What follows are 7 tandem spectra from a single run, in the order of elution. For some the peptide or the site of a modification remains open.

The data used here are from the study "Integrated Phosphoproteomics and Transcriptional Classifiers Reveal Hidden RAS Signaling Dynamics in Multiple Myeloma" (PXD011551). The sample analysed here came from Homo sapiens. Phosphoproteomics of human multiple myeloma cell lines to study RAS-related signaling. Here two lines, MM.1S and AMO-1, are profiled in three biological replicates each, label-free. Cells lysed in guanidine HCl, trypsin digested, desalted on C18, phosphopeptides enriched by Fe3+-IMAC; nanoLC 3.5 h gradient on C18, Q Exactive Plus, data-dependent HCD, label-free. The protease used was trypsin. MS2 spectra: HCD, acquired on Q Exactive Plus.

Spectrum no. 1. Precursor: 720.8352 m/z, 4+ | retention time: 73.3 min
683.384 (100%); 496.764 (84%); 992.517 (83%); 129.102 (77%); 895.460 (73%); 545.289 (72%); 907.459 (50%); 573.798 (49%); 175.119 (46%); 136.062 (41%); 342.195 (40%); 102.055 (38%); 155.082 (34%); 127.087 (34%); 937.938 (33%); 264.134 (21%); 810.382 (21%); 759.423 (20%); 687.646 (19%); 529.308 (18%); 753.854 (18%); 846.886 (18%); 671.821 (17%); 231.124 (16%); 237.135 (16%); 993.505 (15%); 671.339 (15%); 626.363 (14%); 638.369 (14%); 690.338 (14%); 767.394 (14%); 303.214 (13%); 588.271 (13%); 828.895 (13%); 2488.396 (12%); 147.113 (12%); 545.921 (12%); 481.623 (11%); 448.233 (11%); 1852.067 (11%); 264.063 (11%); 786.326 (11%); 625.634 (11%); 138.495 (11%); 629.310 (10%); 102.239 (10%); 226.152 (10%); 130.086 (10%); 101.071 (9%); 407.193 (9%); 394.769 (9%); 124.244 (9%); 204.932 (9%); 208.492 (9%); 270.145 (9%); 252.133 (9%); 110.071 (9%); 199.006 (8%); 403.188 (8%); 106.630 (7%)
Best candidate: KHVTTAEGT(ph)PGTTDQEGPPPDGPPEKR selected as M+1 (fairly high, 90%)
Mods: phosphorylation on T9
Calculated mass: 2878.3134 Da
Backbone bonds with an ion: 13 of 26
Residues the ladder does not order: K1-A6, G8-T9, P10-T12, T13-E16, P20-D21, P24-E25
Peaks accounted for: 175.119 y1, 303.214 y2, 529.308 y4, 626.363 y5, 683.384 y6, 342.195 y6++, 895.460 y8, 448.233 y8++, 992.517 y9, 496.764 y9++, 545.289 y10++, 573.798 y11++, 810.382 y15++, 937.938 y18++, 625.634 y18+++, 638.369 b6, 767.394 b7, 629.310 y12-H2O++, 907.459 b9-H3PO4, 753.854 b15-H3PO4++, 846.886 b17-H3PO4++, 127.087 int. PG-CO, 155.082 int. PG, 237.135 int. HV, 252.133 int. GPP, 407.193 int. PPPD, 101.071 imm Q, 102.055 imm E, 110.071 imm H

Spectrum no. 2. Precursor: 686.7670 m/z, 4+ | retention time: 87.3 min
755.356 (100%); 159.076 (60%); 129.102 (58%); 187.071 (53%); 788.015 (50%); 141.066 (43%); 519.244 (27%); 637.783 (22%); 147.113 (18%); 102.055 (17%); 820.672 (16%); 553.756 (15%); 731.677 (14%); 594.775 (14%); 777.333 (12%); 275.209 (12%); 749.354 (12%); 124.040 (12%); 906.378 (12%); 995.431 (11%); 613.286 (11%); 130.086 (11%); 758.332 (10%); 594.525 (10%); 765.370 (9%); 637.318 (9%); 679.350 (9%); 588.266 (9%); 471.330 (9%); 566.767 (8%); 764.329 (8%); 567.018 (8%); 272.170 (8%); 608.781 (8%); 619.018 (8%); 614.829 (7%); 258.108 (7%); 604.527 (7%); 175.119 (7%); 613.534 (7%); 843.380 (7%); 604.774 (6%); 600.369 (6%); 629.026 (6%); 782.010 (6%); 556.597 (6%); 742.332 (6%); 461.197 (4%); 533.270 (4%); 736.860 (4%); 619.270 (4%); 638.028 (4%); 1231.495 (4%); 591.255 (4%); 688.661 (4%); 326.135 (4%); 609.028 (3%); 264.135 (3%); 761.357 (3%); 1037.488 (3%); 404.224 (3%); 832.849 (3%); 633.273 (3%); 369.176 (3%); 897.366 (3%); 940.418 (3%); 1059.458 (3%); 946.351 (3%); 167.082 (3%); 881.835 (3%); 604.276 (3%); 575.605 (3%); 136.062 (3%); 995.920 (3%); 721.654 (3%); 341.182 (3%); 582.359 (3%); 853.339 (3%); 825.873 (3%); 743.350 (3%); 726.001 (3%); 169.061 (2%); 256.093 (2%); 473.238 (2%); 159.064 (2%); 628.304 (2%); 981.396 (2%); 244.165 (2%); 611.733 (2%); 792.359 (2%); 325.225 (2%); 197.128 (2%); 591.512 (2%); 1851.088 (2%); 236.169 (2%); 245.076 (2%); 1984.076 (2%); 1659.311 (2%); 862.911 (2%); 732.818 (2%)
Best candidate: unknown

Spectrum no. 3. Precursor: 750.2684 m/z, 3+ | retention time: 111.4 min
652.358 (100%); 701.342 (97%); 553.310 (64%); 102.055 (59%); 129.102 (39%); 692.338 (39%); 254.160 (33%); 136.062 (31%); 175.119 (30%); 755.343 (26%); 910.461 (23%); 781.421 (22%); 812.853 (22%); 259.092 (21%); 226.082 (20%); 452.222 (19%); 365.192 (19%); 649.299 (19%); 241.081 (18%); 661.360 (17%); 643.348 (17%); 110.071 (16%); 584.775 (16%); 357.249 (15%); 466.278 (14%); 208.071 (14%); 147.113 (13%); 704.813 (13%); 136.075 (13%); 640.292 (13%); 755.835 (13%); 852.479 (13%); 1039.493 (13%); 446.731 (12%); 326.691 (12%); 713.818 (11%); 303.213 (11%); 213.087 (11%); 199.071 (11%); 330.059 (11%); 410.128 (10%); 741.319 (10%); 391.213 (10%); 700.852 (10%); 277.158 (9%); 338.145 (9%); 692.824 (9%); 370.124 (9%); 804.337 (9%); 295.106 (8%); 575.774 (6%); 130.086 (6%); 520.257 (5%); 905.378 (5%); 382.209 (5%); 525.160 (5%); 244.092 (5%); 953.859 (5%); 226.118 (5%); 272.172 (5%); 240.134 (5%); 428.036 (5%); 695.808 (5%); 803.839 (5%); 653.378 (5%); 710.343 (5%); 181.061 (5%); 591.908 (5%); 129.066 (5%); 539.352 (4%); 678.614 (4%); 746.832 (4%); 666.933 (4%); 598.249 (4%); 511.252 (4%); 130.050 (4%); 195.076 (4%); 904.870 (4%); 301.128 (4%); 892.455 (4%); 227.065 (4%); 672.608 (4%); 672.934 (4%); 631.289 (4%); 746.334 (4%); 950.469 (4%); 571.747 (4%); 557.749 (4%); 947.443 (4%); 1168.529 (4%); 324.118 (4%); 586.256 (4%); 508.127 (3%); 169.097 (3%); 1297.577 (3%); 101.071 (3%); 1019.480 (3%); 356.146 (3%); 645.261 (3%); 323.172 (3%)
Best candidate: ENS(ph)DDT(ph)EEEEEEVSYKR selected as M+1 (high, 99%)
Mods: phosphorylation on S3 and phosphorylation on T6
Calculated mass: 2246.7777 Da
Backbone bonds with an ion: 13 of 16
Residues the ladder does not order: E1-N2, S3-D5
Peaks accounted for: 175.119 y1, 303.213 y2, 466.278 y3, 553.310 y4, 277.158 y4++, 326.691 y5++, 781.421 y6, 391.213 y6++, 910.461 y7, 1039.493 y8, 520.257 y8++, 1168.529 y9, 584.775 y9++, 1297.577 y10, 649.299 y10++, 713.818 y11++, 804.337 y12++, 244.092 b2, 382.209 y6-H2O++, 892.455 y7-H2O, 446.731 y7-H2O++, 511.252 y8-H2O++, 575.774 y9-H2O++, 640.292 y10-H2O++, 704.813 y11-H2O++, 755.343 y12-H3PO4++, 812.853 y13-H3PO4++, 953.859 y15-H3PO4++, 226.082 b2-H2O, 227.065 b2-NH3, 102.055 a1, 136.075 imm Y

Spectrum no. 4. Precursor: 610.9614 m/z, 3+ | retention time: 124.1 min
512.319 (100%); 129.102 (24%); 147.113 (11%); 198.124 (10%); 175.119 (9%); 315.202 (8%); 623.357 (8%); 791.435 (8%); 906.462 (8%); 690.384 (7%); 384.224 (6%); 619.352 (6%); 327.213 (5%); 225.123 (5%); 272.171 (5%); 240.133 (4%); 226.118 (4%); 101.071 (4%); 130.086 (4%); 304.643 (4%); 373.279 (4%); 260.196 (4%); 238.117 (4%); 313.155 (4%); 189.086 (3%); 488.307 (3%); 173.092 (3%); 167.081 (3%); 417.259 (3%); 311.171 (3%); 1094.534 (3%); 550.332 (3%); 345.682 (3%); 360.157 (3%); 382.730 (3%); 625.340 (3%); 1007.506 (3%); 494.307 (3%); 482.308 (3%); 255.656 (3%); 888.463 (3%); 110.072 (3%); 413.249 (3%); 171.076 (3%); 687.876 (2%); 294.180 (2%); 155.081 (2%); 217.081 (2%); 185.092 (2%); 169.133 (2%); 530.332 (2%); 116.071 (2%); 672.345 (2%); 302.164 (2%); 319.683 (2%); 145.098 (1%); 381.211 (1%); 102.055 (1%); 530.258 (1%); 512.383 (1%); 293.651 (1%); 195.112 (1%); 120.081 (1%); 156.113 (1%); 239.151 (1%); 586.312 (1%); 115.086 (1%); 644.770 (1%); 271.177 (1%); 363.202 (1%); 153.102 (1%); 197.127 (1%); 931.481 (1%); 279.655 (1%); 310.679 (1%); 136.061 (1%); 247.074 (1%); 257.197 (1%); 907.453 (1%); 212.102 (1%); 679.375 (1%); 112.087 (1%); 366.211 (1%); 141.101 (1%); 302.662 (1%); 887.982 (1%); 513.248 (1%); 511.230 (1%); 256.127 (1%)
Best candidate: KKSS(ph)PQSTDTAMDLLK selected as M+1 (medium, 65%); or KKS(ph)SPQSTDTAMDLLK selected as M+1 (very low, 30%)
Peaks accounted for, assuming the first: 147.113 y1, 260.196 y2, 373.279 y3, 488.307 y4, 619.352 y5, 690.384 y6, 791.435 y7, 906.462 y8, 1007.506 y9, 1094.534 y10, 257.197 b2, 129.102 b2++, 511.230 b4, 304.643 b5++, 130.086 y1-NH3, 413.249 b4-H3PO4, 255.656 b5-H3PO4++, 319.683 b6-H3PO4++, 360.157 b6-NH3++, 363.202 b7-H3PO4++, 101.071 imm Q

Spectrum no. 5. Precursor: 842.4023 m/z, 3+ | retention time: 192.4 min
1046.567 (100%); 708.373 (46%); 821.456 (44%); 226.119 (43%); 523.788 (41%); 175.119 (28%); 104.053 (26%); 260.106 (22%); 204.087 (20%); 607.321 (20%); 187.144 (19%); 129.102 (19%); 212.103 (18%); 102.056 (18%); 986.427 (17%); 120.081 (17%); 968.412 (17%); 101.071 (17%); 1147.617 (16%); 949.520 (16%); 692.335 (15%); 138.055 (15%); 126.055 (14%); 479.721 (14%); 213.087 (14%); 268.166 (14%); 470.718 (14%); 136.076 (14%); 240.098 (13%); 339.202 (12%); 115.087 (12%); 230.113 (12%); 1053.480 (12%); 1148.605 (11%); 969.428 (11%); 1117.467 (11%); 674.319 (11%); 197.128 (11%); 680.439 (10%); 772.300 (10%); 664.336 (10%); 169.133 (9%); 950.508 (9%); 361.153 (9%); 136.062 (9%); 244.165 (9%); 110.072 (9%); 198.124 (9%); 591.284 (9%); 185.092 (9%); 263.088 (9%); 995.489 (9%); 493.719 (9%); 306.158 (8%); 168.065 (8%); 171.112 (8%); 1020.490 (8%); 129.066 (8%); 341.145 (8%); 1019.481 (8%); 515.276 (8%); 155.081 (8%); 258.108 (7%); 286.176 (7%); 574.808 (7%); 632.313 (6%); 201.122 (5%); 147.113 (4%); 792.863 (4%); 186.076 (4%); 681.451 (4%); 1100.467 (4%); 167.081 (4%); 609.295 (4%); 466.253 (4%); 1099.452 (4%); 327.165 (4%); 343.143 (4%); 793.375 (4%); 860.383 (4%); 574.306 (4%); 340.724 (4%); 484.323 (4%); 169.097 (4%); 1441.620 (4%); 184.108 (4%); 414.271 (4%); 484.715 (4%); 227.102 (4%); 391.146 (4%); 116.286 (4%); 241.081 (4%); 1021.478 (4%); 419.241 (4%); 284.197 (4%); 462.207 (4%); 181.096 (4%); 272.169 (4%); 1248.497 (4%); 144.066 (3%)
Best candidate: EQTLHT(ph)PVMMQTPQLTSTIMR selected as M+2 (fairly high, 95%)
Mods: phosphorylation on T6
Calculated mass: 2522.1733 Da
Backbone bonds with an ion: 14 of 20
Residues the ladder does not order: E1-Q2, T3-H5, T6-V8, S17-T18
Peaks accounted for: 175.119 y1, 306.158 y2, 419.241 y3, 607.321 y5, 708.373 y6, 821.456 y7, 949.520 y8, 1046.567 y9, 523.788 y9++, 1147.617 y10, 574.306 y10++, 258.108 b2, 609.295 b5, 986.427 b8, 493.719 b8++, 1117.467 b9, 1248.497 b10, 466.253 y8-H2O++, 515.276 y9-NH3++, 1148.605 y20-H3PO4++, 240.098 b2-H2O, 241.081 b2-NH3, 341.145 b3-H2O, 591.284 b5-H2O, 692.335 b6-H3PO4, 772.300 b6-H2O, 968.412 b8-H2O, 484.715 b8-H2O++, 1019.481 b9-H3PO4, 1099.452 b9-H2O, 1100.467 b9-NH3, 102.056 a1, 230.113 a2, 169.133 int. PV-CO, 197.128 int. PV, 198.124 int. PQ-CO, 226.119 int. PQ, 260.106 int. MQ, 263.088 int. MM, 327.165 int. QTP, 339.202 int. PQL, 343.143 int. MQT-H2O, 361.153 int. MQT, 391.146 int. MMQ, 101.071 imm Q, 104.053 imm M, 110.072 imm H, 574.808 y10++ isotope, 1020.490 b9-H3PO4 isotope

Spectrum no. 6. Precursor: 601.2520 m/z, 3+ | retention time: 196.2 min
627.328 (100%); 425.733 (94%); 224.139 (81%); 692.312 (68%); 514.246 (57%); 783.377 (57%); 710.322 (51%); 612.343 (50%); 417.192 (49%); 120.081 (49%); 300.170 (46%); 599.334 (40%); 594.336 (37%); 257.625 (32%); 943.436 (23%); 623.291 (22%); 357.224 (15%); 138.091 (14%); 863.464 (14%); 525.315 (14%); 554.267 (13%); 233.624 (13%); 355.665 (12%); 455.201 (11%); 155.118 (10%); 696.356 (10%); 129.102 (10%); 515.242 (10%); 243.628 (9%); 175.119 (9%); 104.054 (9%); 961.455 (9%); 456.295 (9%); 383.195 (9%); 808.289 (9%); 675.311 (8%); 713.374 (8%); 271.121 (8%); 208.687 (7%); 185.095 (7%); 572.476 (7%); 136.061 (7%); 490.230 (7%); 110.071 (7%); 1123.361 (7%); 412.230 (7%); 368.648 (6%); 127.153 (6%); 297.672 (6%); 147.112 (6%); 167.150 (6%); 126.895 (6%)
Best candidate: MREPLS(ph)SISS(ph)VRS(ph)I (low, 50%); or MREPLSS(ph)ISS(ph)VRS(ph)I (very low, 35%); or MREPLS(ph)SIS(ph)SVRS(ph)I (very low, 5%)
Peaks accounted for, assuming the first: 455.201 y3, 554.267 y4, 417.192 b3, 514.246 b4, 257.625 b4++, 627.328 b5, 357.224 y3-H3PO4, 456.295 y4-H3PO4, 623.291 y5-H3PO4, 710.322 y6-H3PO4, 355.665 y6-H3PO4++, 271.121 b2-NH3, 783.377 b7-H3PO4, 599.334 a5, 104.054 imm M

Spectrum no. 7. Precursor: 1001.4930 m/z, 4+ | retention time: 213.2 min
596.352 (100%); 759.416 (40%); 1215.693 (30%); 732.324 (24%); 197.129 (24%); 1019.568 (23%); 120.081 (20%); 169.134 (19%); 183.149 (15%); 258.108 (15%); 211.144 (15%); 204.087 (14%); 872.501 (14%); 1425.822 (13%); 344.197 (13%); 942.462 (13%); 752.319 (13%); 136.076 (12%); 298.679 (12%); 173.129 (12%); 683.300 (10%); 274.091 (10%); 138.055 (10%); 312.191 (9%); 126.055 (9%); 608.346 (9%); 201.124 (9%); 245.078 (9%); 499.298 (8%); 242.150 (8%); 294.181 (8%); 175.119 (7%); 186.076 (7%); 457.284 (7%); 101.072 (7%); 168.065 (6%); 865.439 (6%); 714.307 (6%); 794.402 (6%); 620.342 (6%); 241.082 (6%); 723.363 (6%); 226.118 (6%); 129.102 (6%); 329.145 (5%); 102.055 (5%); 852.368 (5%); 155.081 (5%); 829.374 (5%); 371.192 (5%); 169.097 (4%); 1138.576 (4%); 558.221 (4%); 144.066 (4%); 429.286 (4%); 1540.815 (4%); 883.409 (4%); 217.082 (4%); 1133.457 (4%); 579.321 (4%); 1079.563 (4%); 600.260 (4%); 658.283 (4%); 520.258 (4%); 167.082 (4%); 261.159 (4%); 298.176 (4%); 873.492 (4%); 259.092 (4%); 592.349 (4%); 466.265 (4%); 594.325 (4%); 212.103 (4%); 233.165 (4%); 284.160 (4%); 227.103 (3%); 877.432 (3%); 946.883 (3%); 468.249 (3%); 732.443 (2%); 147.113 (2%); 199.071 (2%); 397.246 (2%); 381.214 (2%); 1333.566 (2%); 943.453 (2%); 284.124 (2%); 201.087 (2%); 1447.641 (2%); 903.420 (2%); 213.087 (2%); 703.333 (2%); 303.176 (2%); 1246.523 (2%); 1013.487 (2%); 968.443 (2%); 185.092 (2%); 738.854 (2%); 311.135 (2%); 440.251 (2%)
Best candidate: TVPVSSNDT(ph)PPSALQEAAPLTSSMDPLPVFLYPPVQR selected as M+1 (low, 40%); or TVPVSSNDT(ph)PPSALQ(deam)EAAPLTSSMDPLPVFLYPPVQR (very low, 15%); or TVPVS(ph)SNDTPPSALQEAAPLTSSMDPLPVFLYPPVQR selected as M+1 (very low, 10%); or TVPVSS(ph)NDTPPSALQEAAPLTSSMDPLPVFLYPPVQR selected as M+1 (very low, 10%)
Peaks accounted for, assuming the first: 175.119 y1, 303.176 y2, 499.298 y4, 596.352 y5, 298.679 y5++, 759.416 y6, 872.501 y7, 1019.568 y8, 1215.693 y10, 608.346 y10++, 1425.822 y12, 201.124 b2, 298.176 b3, 397.246 b4, 1333.566 b13, 579.321 y5-NH3, 466.265 b5-H2O, 883.409 b9-H3PO4, 173.129 a2, 167.082 int. PS-H2O, 169.097 int. AP, 169.134 int. VP-CO, 183.149 int. PL-CO, 185.092 int. PS, 197.129 int. VP, 201.087 int. EA, 211.144 int. PL, 213.087 int. DP, 233.165 int. FL-CO, 242.150 int. LQ, 258.108 int. QE, 261.159 int. FL, 284.160 int. PVS, 294.181 int. PPV, 311.135 int. QEA-H2O, 312.191 int. PLT, 329.145 int. QEA, 344.197 int. PVF, 371.192 int. LQE, 457.284 int. LPVF, 594.325 int. PPSALQ, 600.260 int. PVSSND, 620.342 int. PVFLY, 101.072 imm Q, 102.055 imm E, 120.081 imm F, 136.076 imm Y